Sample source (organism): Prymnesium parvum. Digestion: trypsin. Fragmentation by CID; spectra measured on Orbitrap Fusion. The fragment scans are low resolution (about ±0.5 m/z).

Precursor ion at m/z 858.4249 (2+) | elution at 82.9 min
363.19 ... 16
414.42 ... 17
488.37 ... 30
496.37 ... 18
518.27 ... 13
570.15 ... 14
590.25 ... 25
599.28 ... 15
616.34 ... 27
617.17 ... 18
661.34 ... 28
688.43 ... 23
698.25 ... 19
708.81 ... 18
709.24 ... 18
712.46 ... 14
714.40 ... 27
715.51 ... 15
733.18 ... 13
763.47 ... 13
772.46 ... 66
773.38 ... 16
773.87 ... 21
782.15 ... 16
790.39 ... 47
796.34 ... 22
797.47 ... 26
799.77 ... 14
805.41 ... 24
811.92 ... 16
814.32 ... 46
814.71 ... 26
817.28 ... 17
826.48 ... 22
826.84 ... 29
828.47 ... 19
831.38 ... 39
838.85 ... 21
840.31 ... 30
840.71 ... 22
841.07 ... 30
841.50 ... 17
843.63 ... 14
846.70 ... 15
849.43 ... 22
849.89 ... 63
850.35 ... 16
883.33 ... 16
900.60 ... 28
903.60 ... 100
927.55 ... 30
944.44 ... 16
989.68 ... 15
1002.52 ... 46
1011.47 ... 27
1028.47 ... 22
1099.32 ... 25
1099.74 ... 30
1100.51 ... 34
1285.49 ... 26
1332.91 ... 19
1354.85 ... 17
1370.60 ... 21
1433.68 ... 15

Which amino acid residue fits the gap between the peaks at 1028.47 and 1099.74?
The two peaks differ by 71.27; this matches alanine (A), residue mass 71.04.

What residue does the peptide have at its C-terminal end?
Lysine, K.

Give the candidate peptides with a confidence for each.
WLMDAAQQGVQAAQAK [0.99]

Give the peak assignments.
{"772.46": "y8", "849.89": "p-H2O++", "1100.51": "b10", "488.37": "y5", "1099.74": "y11", "900.60": "y9", "616.34": "y6", "1285.49": "y13", "688.43": "b6", "1028.47": "y10", "1370.60": "b13", "708.81": "y14++", "773.38": "y8 isotope", "944.44": "b8", "599.28": "b5-H2O or y6-NH3", "518.27": "a4"}

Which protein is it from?
Ribosome maturation protein SBDS (AB1Y20_008298, A0AB34IWC2), residues 377 to 392.

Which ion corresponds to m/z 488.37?
m/z 488.37 = y5; the last 5 residues (AAQAK), charge 1+.

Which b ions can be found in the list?
b6, b8, b10 and b13.

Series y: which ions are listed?
y5, y6, y8, y9, y10, y11, y13 and y14.